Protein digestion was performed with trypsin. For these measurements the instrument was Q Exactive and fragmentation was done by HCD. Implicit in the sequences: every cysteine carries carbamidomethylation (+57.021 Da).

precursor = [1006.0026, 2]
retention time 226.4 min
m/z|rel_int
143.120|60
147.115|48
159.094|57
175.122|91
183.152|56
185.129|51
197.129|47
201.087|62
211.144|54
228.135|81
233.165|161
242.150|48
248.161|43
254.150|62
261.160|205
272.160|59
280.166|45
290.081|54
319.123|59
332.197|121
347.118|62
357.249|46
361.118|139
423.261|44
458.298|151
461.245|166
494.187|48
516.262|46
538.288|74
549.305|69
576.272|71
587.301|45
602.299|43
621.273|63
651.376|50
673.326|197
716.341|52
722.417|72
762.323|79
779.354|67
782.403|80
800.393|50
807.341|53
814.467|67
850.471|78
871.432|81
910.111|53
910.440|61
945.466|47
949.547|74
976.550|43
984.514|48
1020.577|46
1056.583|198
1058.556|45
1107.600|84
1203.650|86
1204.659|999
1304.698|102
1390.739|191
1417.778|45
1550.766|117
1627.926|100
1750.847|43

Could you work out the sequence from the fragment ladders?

At charge 2+, a precursor m/z of 1006.0026 gives a neutral mass of 2009.991 Da.

Stepping through the y ions from the C-terminus, beginning from water plus a proton (19.018):
y1 147.115: +128.097 = K
y3 423.261: +276.146 = a mass that would fit L/I + Y
y4 538.288: +115.027 = D
y5 651.376: +113.088 = L/I
y6 722.417: +71.041 = A
y7 850.471: +128.054 = Q
y8 949.547: +99.076 = V
y9 1020.577: +71.030 = A
y10 1107.600: +87.023 = S
y11 1204.659: +97.059 = P
y12 1390.739: +186.080 = W
y13 1550.766: +160.027 = C(+57.02)
y15 1750.847: +200.081 = a mass that would fit A + E
Spacing between the final y ion and MH+: 260.15 = a mass that would fit F + L/I

The b-ion series, read from the N-terminus, with a start of 1.007 (one proton):
b2 261.160: +260.153 = a mass that would fit F + L/I
b3 332.197: +71.037 = A
b4 461.245: +129.048 = E
b5 621.273: +160.028 = C(+57.02)
b6 807.341: +186.068 = W

Combined: [gap 260.153]AECWPSAVQALD[gap 276.146]K. These steps give only the mass of each gap. L stands for leucine or isoleucine, which have the same mass.

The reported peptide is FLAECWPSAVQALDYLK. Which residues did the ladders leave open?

FL accounts for the 260.153 gap (calc. 260.152).
YL accounts for the 276.146 gap (calc. 276.147).
Total: 2009.992 Da calculated, 2009.991 Da from the precursor.

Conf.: 99%
Fragment assignments: 147.115: y1, 159.094: Imm-W, 185.129: LA internal, 201.087: AE internal, 228.135: VQ internal, 233.165: a2, 261.160: b2, 290.081: EC internal, 319.123: CW-28 internal, 332.197: b3, 347.118: CW internal, 361.118: AEC internal, 423.261: y3, 461.245: b4, 538.288: y4, 621.273: b5, 651.376: y5, 722.417: y6, 779.354: a6, 807.341: b6, 850.471: y7, 949.547: y8, 1020.577: y9, 1107.600: y10, 1204.659: y11, 1390.739: y12, 1550.766: y13, 1750.847: y15